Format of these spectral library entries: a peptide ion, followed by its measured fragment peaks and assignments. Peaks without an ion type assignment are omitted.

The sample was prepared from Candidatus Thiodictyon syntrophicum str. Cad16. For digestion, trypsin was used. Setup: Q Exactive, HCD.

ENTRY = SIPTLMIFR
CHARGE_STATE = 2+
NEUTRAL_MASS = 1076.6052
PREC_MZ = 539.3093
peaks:
pico 877.498 intens. 1.00 <y7>
pico 679.395 intens. 0.85 <y5>
pico 173.128 intens. 0.82 <a2>
pico 780.443 intens. 0.68 <y6>
pico 566.313 intens. 0.22 <y4>
pico 201.123 intens. 0.13 <b2>
pico 261.161 intens. 0.11 <IF internal>
pico 439.252 intens. 0.10 <y7²⁺>
pico 298.176 intens. 0.10 <b3>
pico 175.118 intens. 0.09 <y1>
//
Confidence: 99%

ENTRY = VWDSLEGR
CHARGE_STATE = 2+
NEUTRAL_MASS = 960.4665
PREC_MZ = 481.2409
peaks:
pico 676.326 intens. 1.00 <y6>
pico 561.299 intens. 0.47 <y5>
pico 862.405 intens. 0.23 <y7>
pico 258.159 intens. 0.23 <a2>
pico 232.140 intens. 0.19 <y2>
pico 175.119 intens. 0.10 <y1>
pico 159.092 intens. 0.08 <W immonium>
pico 474.265 intens. 0.08 <y4>
pico 286.154 intens. 0.07 <b2>
//
Confidence: 99%

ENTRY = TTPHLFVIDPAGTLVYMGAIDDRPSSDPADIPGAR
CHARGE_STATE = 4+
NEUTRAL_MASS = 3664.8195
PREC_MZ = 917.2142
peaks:
pico 513.314 intens. 1.00 <y5>
pico 796.432 intens. 0.96 <b7>
pico 905.441 intens. 0.79 <y18²⁺>
pico 1052.491 intens. 0.68 <y20²⁺>
pico 970.961 intens. 0.42 <y19²⁺>
pico 1024.545 intens. 0.40 <b9>
pico 727.356 intens. 0.38 <y14²⁺>
pico 1102.023 intens. 0.36 <y21²⁺>
pico 666.852 intens. 0.28 <b13-H2O²⁺>
pico 669.845 intens. 0.27 <y13²⁺>
pico 723.393 intens. 0.18 <b14-H2O²⁺>
pico 400.231 intens. 0.18 <y4>
pico 909.517 intens. 0.17 <b8>
pico 675.858 intens. 0.15 <b13²⁺>
pico 707.422 intens. 0.08 <PHLFVI internal>
pico 625.329 intens. 0.08 <b12²⁺>
pico 215.139 intens. 0.08 <TL internal>
pico 876.931 intens. 0.08 <y17²⁺>
pico 1332.697 intens. 0.07 <b13-H2O>
pico 1158.570 intens. 0.07 <y22²⁺>
pico 169.097 intens. 0.07 <PA internal>
pico 226.119 intens. 0.06 <PAG internal>
pico 284.125 intens. 0.06 <DPA internal>
pico 120.081 intens. 0.06 <F immonium>
pico 187.144 intens. 0.06 <TL-CO internal>
pico 784.868 intens. 0.06 <y15²⁺>
pico 213.160 intens. 0.06 <VI internal>
pico 383.203 intens. 0.06 <y4-NH3>
pico 697.366 intens. 0.06 <b6>
pico 175.119 intens. 0.05 <y1>
pico 185.092 intens. 0.05 <b2-H2O>
pico 136.076 intens. 0.05 <Y immonium>
pico 594.337 intens. 0.05 <PHLFV internal>
pico 550.299 intens. 0.05 <b5>
pico 141.102 intens. 0.04 <PA-CO internal>
pico 539.316 intens. 0.04 <PAGTLV internal>
pico 242.149 intens. 0.04 <GAI internal>
pico 235.119 intens. 0.04 <PH internal>
pico 187.072 intens. 0.04 <AD internal>
pico 219.113 intens. 0.03 <b4²⁺>
pico 185.165 intens. 0.03 <VI-CO internal>
//
Confidence: 99%

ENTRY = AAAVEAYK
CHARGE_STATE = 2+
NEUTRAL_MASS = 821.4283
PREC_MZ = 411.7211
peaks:
pico 680.362 intens. 1.00 <y6>
pico 143.082 intens. 0.66 <b2>
pico 510.257 intens. 0.51 <y4>
pico 609.325 intens. 0.39 <y5>
pico 310.176 intens. 0.37 <y2>
pico 381.213 intens. 0.30 <y3>
pico 143.118 intens. 0.29 <AV-CO internal>
pico 300.155 intens. 0.29 <AVE internal>
pico 371.192 intens. 0.24 <AAVE internal>
pico 751.398 intens. 0.22 <y7>
pico 492.246 intens. 0.18 <y4-H2O>
pico 171.113 intens. 0.18 <AV internal>
pico 147.113 intens. 0.17 <y1>
pico 136.076 intens. 0.15 <Y immonium>
pico 214.119 intens. 0.15 <b3>
pico 130.086 intens. 0.11 <y1-NH3>
pico 129.102 intens. 0.10 <y1-H2O>
pico 292.165 intens. 0.09 <y2-H2O>
pico 305.166 intens. 0.03 <y5²⁺>
pico 364.150 intens. 0.03 <EAY internal>
pico 229.118 intens. 0.03 <VE internal>
pico 201.087 intens. 0.02 <EA internal>
pico 242.150 intens. 0.02 <AAV internal>
pico 183.076 intens. 0.01 <EA-H2O internal>
//
Confidence: 99%

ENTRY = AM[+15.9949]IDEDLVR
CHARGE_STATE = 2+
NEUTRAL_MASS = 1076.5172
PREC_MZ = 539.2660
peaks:
pico 859.450 intens. 1.00 <y7>
pico 746.367 intens. 0.58 <y6>
pico 219.079 intens. 0.38 <b2>
pico 631.340 intens. 0.36 <y5>
pico 387.270 intens. 0.24 <y3>
pico 507.265 intens. 0.20 <precursor-CH4SO²⁺>
pico 175.119 intens. 0.14 <y1>
pico 502.297 intens. 0.13 <y4>
pico 155.081 intens. 0.11 <b2-CH4SO>
pico 613.326 intens. 0.04 <y5-H2O>
pico 257.159 intens. 0.03 <y2-NH3>
pico 360.104 intens. 0.03 <DED internal>
//
Confidence: 99%